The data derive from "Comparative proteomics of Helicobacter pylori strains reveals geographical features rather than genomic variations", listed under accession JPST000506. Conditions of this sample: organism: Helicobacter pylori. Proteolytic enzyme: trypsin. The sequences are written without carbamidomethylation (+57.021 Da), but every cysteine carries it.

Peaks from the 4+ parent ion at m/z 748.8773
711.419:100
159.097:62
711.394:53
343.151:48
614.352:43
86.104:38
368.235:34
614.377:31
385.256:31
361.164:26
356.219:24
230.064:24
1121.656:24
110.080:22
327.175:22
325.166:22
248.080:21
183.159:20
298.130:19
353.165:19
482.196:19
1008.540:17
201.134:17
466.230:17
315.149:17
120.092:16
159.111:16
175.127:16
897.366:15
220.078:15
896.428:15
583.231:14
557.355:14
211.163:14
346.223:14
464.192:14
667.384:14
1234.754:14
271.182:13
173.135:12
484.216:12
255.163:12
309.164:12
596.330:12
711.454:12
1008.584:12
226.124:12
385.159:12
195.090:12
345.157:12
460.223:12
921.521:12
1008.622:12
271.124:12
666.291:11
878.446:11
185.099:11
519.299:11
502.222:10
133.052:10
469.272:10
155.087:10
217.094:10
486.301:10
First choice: CSIVDTWWQTETGGHIISPLPGATPIR
Probability: 90%
Modified residues: only the fixed ones; Calculated monoisotopic mass: 2991.4913 Da; Mass error: -3.7 ppm; Bonds covered: 11 of 26; Protein match: Acetyl-coenzyme A synthetase (acsA, O25686); Position in protein: 413-439; Organism: Helicobacter pylori; Precursor neutral mass: 2991.480 Da; Order not shown by the fragments: C1-I3, D5-H15, P19-L20, P25-R27
Peak annotations:
711.42 y7
343.15 b3-H2O
614.35 y6
368.24 y3-NH3
385.26 y3
361.16 b3
356.22 y7²⁺
230.06 b2-H2O
1121.66 y11
220.08 a2
557.36 y5
1234.75 y12
271.18 y2-NH3
596.33 y6-H2O
1008.58 y10
460.22 b4
921.52 y9
469.27 y4-NH3
486.30 y4